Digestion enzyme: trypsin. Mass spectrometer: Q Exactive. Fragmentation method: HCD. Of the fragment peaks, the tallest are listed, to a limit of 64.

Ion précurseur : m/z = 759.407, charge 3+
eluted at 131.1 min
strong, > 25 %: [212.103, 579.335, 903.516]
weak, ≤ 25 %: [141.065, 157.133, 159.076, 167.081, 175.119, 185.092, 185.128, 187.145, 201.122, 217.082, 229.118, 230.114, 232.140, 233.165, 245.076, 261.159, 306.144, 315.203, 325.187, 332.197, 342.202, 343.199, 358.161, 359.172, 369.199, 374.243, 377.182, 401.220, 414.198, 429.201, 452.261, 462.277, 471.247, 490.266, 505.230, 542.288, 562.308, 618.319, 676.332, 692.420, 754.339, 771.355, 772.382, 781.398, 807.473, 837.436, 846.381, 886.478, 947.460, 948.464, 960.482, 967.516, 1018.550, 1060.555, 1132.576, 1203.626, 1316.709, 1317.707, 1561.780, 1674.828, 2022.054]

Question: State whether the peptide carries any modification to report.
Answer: No, none to report.

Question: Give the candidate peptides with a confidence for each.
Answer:
1) ASAIFILDELANDPNIPLHGR | 0.99

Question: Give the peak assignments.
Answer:
| m/z | ion |
|---|---|
| 141.065 | b2-H2O |
| 157.133 | internal-AI-CO |
| 159.076 | b2 |
| 175.119 | y1 |
| 185.128 | internal-AI |
| 201.122 | internal-LD-CO |
| 212.103 | b3-H2O |
| 217.082 | internal-DE-CO |
| 229.118 | internal-LD |
| 230.114 | b3 |
| 232.140 | y2 |
| 233.165 | internal-IF-CO |
| 245.076 | internal-DE |
| 261.159 | internal-IF |
| 315.203 | a4 |
| 325.187 | b4-H2O |
| 332.197 | internal-AIF |
| 342.202 | internal-ILD |
| 343.199 | b4 |
| 358.161 | internal-LDE |
| 369.199 | y3 |
| 374.243 | internal-IFI |
| 414.198 | internal-LAND |
| 429.201 | internal-DELA |
| 452.261 | y8++ |
| 471.247 | internal-ILDE |
| 490.266 | b5 |
| 562.308 | y5-NH3 |
| 579.335 | y5 |
| 692.420 | y6 |
| 772.382 | y14-NH3++ |
| 837.436 | y15++ |
| 886.478 | y8-NH3 |
| 903.516 | y8 |
| 967.516 | y17++ |
| 1018.550 | y9 |
| 1132.576 | y10 |
| 1203.626 | y11 |
| 1316.709 | y12 |

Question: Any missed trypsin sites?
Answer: No missed sites.